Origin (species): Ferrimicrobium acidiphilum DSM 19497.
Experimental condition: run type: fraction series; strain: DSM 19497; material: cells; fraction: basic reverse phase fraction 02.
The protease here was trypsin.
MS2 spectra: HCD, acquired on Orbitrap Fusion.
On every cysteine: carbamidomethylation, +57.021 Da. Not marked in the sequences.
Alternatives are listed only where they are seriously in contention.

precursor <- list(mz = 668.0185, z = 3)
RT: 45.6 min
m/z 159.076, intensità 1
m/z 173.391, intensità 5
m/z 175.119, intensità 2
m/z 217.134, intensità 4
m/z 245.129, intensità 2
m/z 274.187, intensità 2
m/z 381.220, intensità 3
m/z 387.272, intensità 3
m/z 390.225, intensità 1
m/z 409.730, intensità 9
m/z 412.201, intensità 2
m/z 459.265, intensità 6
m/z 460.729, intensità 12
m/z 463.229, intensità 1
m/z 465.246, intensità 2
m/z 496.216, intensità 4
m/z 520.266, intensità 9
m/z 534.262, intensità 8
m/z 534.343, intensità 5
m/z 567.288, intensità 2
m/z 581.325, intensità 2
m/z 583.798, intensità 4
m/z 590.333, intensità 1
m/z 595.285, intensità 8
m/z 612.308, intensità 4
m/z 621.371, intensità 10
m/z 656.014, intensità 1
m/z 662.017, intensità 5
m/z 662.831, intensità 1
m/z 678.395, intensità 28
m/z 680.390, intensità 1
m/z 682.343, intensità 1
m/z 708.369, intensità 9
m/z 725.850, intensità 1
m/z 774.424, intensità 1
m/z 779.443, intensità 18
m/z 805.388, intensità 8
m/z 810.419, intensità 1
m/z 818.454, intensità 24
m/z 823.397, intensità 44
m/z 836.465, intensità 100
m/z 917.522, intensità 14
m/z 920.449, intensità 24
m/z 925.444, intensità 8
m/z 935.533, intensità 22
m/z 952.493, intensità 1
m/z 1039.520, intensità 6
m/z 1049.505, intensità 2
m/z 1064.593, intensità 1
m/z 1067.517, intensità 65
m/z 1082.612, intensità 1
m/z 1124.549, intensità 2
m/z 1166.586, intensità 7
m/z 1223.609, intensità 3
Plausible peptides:
1. DSGVHVLDPFVGTGSFIVR - high, 99%
Modified residues: none; Theoretical neutral mass: 2001.0320 Da; Error: +0.8 ppm; Explained intensity: 94%; Bonds covered: 14 of 18; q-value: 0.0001; Order not shown by the fragments: D1-H5
Peak annotations:
- y1, 175.119
- y2, 274.187
- y3, 387.272
- y4, 534.343
- y5, 621.371
- y6, 678.395
- y7, 779.443
- y7^2, 390.225
- y8, 836.465
- y9, 935.533
- y11^2, 590.333
- b5, 496.216
- b6, 595.285
- b7, 708.369
- b8, 823.397
- b8^2, 412.201
- b9, 920.449
- b9^2, 460.729
- b10, 1067.517
- b10^2, 534.262
- b11, 1166.586
- b11^2, 583.798
- b12, 1223.609
- b12^2, 612.308
- b13^2, 662.831
- y7-H2O^2, 381.220
- y8-H2O, 818.454
- y8-H2O^2, 409.730
- y9-H2O, 917.522
- y9-H2O^2, 459.265
- y10-H2O, 1064.593
- y11-H2O^2, 581.325
- b8-H2O, 805.388
- b10-H2O, 1049.505
- b14-H2O^2, 682.343
- b15-H2O^2, 725.850
- a6, 567.288
- a10, 1039.520
- precursor-H2O^3, 662.017
- int(GT), 159.076
- int(PF-CO), 217.134
- int(PF), 245.129
- int(HVLD), 465.246